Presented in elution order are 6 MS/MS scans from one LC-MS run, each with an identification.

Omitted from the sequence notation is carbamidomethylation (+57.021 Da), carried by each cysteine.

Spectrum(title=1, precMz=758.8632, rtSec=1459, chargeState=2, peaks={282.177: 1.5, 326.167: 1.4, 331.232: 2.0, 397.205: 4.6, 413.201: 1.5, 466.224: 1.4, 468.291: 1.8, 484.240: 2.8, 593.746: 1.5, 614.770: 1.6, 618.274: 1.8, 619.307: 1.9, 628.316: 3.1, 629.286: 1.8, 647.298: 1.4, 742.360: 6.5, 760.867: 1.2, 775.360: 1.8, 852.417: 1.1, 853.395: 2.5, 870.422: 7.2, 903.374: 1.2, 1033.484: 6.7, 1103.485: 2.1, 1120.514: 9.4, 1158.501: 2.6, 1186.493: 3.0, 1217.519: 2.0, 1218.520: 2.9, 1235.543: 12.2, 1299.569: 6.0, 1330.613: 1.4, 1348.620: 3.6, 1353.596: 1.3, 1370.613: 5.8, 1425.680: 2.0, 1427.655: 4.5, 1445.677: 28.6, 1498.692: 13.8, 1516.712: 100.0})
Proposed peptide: APIDSYQNCHLAK (99%)
PTMs: only the fixed ones
Backbone bonds with an ion: 12 of 12
Identified fragments: 282.177 b3+, 326.167 PID internal, 331.232 y3+, 397.205 b4+, 413.201 PIDS internal, 466.224 b5-H2O+, 468.291 y4+, 484.240 b5+, 593.746 b10++, 618.274 y10++, 619.307 a6+, 628.316 y5+, 629.286 b6-H2O+, 647.298 b6+, 742.360 y6+, 775.360 b7+, 853.395 y7-NH3+, 870.422 y7+, 1033.484 y8+, 1103.485 y9-NH3+, 1120.514 y9+, 1158.501 a10+, 1186.493 b10+, 1217.519 y10-H2O+, 1218.520 y10-NH3+, 1235.543 y10+, 1299.569 b11+, 1330.613 y11-H2O+, 1348.620 y11+, 1353.596 b12-NH3+, 1370.613 b12+, 1427.655 y12-H2O+, 1445.677 y12+, 1516.712 prec+

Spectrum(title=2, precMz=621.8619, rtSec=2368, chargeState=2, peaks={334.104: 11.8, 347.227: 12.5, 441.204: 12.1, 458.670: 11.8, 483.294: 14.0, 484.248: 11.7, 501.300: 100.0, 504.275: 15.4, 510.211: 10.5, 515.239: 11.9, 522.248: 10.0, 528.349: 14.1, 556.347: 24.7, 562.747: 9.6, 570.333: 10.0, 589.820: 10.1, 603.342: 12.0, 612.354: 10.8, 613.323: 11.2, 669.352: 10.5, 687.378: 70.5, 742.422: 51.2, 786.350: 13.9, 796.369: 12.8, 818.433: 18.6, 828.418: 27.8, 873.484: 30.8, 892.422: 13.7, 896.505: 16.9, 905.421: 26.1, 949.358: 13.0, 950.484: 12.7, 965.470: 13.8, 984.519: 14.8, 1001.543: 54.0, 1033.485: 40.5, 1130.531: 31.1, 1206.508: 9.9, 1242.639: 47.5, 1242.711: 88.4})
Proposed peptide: KIQSVWPGISK (99%)
PTMs: none
Backbone bonds with an ion: 5 of 10
Identified fragments: 347.227 y3+, 483.294 y5-H2O+, 501.300 y5+, 528.349 a5+, 556.347 b5+, 687.378 y6+, 742.422 b6+, 873.484 y8+, 896.505 b8+, 984.519 y9-NH3+, 1001.543 y9+, 1242.711 prec+

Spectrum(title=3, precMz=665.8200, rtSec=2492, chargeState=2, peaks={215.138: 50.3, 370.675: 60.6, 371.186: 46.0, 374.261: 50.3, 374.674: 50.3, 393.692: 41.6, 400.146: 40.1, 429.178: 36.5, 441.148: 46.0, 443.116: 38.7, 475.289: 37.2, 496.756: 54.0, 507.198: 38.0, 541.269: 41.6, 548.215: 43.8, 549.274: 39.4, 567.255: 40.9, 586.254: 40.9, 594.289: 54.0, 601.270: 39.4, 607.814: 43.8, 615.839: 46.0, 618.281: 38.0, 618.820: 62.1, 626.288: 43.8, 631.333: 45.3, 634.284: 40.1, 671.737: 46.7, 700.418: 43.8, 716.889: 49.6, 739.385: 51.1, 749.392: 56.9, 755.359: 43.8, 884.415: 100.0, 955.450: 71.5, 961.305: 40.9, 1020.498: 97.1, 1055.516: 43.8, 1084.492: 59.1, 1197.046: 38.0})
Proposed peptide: FVEAANIYM[+15.9949]EK (90%)
PTMs: oxidation on M9
Backbone bonds with an ion: 4 of 10
Identified fragments: 586.254 y4+, 884.415 y7+, 955.450 y8+, 1020.498 y9-CH4SO+, 1084.492 y9+

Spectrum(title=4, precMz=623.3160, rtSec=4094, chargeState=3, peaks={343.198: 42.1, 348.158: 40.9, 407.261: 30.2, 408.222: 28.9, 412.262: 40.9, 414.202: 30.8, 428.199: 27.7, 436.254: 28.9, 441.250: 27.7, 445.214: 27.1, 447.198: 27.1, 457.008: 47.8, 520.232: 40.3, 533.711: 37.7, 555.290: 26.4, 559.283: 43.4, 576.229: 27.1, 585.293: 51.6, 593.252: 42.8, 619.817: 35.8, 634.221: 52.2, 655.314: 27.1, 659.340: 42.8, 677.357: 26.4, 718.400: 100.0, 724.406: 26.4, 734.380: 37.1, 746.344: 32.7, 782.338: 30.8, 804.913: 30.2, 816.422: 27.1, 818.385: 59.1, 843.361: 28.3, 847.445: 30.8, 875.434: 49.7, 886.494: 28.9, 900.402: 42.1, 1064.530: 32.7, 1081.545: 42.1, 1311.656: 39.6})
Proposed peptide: SM[+15.9949]IPLTQSFETQLTQK (90%)
PTMs: oxidation on M2
Backbone bonds with an ion: 6 of 15
Identified fragments: 343.198 LTQ internal, 348.158 b3+, 445.214 b4+, 659.340 b6+, 718.400 y6+, 847.445 y7+, 1064.530 y9-NH3+, 1081.545 y9+

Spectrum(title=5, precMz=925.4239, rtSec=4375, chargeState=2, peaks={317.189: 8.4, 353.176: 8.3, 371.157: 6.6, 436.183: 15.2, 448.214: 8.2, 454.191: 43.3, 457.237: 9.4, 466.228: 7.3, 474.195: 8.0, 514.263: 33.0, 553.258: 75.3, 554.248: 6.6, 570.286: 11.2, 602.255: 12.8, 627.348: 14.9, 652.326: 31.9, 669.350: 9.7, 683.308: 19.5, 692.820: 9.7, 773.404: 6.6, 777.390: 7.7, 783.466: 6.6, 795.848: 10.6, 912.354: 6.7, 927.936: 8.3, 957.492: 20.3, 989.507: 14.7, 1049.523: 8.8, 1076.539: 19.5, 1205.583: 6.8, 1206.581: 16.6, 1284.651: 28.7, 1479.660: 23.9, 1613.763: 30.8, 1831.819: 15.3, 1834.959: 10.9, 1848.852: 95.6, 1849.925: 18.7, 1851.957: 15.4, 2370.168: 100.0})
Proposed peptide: ELQNCESNTFLGYFK (99%)
PTMs: only the fixed ones
Backbone bonds with an ion: 8 of 14
Identified fragments: 353.176 b3-H2O+, 457.237 y3+, 514.263 y4+, 627.348 y5+, 683.308 y11++, 795.848 y13-NH3++, 989.507 y8+, 1076.539 y9+, 1205.583 y10+, 1479.660 y12+

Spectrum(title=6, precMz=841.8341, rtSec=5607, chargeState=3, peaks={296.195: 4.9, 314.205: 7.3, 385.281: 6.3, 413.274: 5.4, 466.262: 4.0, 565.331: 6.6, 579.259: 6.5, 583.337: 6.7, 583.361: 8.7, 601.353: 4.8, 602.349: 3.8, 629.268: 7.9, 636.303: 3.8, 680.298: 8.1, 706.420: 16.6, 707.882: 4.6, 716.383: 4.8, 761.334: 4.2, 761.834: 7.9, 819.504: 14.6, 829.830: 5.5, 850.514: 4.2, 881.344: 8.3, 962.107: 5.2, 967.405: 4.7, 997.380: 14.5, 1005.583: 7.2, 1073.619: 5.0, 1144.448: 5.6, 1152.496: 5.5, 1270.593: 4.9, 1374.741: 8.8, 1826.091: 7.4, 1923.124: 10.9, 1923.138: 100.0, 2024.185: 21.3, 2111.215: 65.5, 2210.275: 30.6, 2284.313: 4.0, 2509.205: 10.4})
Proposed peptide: LSLVSTPPFIKPGLPYNIQVLVK (90%)
PTMs: none
Backbone bonds with an ion: 5 of 22
Identified fragments: 296.195 b3-H2O+, 314.205 b3+, 385.281 a4+, 413.274 b4+, 583.337 b6-H2O+, 583.361 PPFIK internal, 601.353 b6+, 1826.091 y16+, 1923.138 y17+, 2024.185 y18+, 2111.215 y19+, 2210.275 y20+

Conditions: Proteins were proteolysed with trypsin. Analysis was carried out on timsTOF Pro.